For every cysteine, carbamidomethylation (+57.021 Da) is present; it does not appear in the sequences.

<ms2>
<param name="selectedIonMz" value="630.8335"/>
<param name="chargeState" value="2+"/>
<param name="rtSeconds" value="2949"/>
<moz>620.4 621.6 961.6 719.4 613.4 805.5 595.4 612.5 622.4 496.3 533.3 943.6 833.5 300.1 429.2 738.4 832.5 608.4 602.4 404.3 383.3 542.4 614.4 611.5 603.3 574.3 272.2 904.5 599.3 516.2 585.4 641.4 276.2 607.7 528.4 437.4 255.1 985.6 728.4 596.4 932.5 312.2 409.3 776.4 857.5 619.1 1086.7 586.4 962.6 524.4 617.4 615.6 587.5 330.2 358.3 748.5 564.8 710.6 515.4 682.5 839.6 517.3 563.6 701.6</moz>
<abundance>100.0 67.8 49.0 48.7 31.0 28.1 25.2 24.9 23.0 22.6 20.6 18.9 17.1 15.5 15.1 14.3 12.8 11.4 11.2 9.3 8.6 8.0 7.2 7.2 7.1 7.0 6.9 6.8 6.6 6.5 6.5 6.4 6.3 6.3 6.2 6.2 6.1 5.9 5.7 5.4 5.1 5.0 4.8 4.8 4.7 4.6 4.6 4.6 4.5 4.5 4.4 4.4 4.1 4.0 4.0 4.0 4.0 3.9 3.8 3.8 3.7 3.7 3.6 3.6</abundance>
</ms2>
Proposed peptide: LWT[Formyl]LVSEQTR (0.90)
Mods: formylation on T3; Theoretical neutral mass: 1259.6510 Da; Precursor mass error: +1.1 ppm; Cleavages seen: 9 of 9; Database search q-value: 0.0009; Species: Homo sapiens; Observed mass: 1259.652 Da; Order taken from the database: none
Fragment ions:
a_2: 272.2
y_2: 276.2
b_2: 300.1
y_3: 404.3
b_3: 429.2
y_4-H2O: 515.4
y_4-NH3: 516.2
b_4-H2O: 524.4
y_4: 533.3
b_4: 542.4
y_9²⁺: 574.3
y_5-H2O: 602.4
a_5: 613.4
y_5: 620.4
b_5: 641.4
y_6: 719.4
b_6: 728.4
y_7: 832.5
b_7: 857.5
y_8-H2O: 943.6
y_8: 961.6
y_8 13C: 962.6
b_8: 985.6
b_9: 1086.7

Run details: Species: Homo sapiens. The sample: strain: JVM-3; material: cells; treatment: Siglec-7-Fc bait; extract: streptavidin pull-down of proximity-biotinylated proteins. The protease here was trypsin. Instrument used: LTQ Orbitrap Elite. Fragmentation used: CID. Fragments were measured at unit resolution, so match them within 0.5 m/z.